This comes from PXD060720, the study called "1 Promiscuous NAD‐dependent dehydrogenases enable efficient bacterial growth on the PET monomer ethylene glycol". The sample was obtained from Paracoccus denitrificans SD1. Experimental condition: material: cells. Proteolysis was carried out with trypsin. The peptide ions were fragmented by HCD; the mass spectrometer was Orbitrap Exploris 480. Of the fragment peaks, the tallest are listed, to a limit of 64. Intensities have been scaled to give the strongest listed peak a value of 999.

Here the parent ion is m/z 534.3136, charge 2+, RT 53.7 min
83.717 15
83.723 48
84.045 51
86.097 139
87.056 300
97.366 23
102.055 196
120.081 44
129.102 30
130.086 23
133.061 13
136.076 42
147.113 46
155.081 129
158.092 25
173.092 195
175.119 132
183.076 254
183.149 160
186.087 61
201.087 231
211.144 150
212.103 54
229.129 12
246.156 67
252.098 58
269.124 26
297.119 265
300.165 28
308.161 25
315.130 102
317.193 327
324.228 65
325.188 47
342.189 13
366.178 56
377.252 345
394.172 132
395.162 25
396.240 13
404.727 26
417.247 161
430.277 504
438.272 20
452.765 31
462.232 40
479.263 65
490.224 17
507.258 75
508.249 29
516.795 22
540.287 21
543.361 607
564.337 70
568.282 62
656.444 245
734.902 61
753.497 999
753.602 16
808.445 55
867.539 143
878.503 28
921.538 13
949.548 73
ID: EANPLLIAAR (almost certain, 99%)
Error: -0.8 ppm
Explained intensity: 81%
Cleavages seen: 8 of 9
Protein match: YjbF family lipoprotein (Pden_4135, A1B9K5)
Explained peaks: 84.045 [imm. E-H2O], 86.097 [imm. L/I], 87.056 [imm. N], 102.055 [a1+], 158.092 [y1-NH3+], 173.092 [a2+], 175.119 [y1+], 183.076 [b2-H2O+], 183.149 [internal PL-CO], 186.087 [internal AN], 201.087 [b2+], 211.144 [internal PL], 212.103 [internal NP], 229.129 [y2-NH3+], 246.156 [y2+], 297.119 [b3-H2O+], 300.165 [y3-NH3+], 315.130 [b3+], 317.193 [y3+], 324.228 [internal PLL], 325.188 [internal NPL], 377.252 [y7++], 394.172 [b4-H2O+], 430.277 [y4+], 438.272 [internal NPLL], 507.258 [b5-H2O+], 543.361 [y5+], 656.444 [y6+], 753.497 [y7+], 867.539 [y8+]